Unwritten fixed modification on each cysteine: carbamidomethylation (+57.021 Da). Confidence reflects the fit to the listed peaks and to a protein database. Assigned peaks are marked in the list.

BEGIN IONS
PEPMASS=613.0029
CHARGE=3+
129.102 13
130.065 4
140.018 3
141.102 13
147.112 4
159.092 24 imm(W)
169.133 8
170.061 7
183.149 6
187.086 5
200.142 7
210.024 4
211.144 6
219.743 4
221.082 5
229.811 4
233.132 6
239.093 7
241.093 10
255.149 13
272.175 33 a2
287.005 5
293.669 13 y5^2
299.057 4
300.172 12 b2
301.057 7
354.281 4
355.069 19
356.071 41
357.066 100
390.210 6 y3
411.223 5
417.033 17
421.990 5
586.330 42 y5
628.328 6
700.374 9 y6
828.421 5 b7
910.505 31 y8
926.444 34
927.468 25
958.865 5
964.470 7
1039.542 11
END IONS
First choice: LWDGEKVVPLNPVTNR (strong, 90%)
Modified residues: none; Formula: C83H133N23O24; Calculated monoisotopic mass: 1835.9894 Da; Share of listed intensity explained: 29%; Bonds covered: 6 of 15; Source protein: DUF4861 domain-containing protein (Fjoh_3122, A5FF84); Protein positions: 119-134

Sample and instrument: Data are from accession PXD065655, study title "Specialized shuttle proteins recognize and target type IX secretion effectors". organism=Flavobacterium johnsoniae. Sample conditions: strain: CJ1827 (streptomycin-resistant derivative of ATCC 17061); material: cell lysate; medium: Casitone Yeast Extract (CYE); extract: anti-GFP co-immunoprecipitation after DSSO cross-linking. The proteins were cleaved with trypsin. MS/MS acquired on Q Exactive Plus. These are deconvoluted peaks, so an ion of higher charge, the precursor included, can appear at its 1+ m/z.